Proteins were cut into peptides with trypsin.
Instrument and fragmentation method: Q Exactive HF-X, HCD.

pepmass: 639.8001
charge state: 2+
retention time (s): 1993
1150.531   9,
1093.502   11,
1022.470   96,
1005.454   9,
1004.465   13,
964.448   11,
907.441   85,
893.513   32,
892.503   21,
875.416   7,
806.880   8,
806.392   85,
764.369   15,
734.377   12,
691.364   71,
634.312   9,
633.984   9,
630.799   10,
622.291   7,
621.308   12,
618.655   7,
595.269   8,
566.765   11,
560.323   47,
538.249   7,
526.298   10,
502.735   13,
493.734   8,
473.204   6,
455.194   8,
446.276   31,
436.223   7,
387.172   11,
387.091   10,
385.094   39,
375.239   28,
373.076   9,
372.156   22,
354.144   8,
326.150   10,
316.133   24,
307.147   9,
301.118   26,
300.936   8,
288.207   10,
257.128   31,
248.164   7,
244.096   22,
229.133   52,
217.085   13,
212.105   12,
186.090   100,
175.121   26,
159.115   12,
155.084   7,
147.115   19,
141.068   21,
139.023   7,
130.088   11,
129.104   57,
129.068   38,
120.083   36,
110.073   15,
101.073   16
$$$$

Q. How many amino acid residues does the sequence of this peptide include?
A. 13 residues.

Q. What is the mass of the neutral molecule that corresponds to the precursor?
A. 1277.586 Da; that is (m/z − 1.00728) times 2.

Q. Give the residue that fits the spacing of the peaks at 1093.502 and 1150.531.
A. Difference 57.029, in line with glycine (G) (residue mass 57.021).

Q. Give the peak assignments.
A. 175.121 -> y1+, 288.207 -> y2+, 375.239 -> y3+, 446.276 -> y4+, 560.323 -> y5+, 691.364 -> y6+, 806.392 -> y7+, 907.441 -> y8+, 1022.470 -> y9+, 1093.502 -> y10+, 1150.531 -> y11+, 129.068 -> b2+, 186.090 -> b3+, 257.128 -> b4+, 372.156 -> b5+, 473.204 -> b6+, 1004.465 -> y9-H2O+, 502.735 -> y9-H2O++, 538.249 -> y10-H2O++, 566.765 -> y11-H2O++, 595.269 -> y12-H2O++, 354.144 -> b5-H2O+, 455.194 -> b6-H2O+, 101.073 -> a2+, 229.133 -> a4+, 630.799 -> precursor-H2O++, 217.085 -> internal DT, 244.096 -> internal GAD, 301.118 -> internal GGAD

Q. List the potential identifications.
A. AGGADTDMNASLR - very high

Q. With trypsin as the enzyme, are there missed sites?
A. The peptide contains none.

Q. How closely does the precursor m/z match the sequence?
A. The m/z should be 639.7908 in theory, so the error is +14.6 ppm.

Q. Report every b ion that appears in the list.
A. b2, b3, b4, b5 and b6.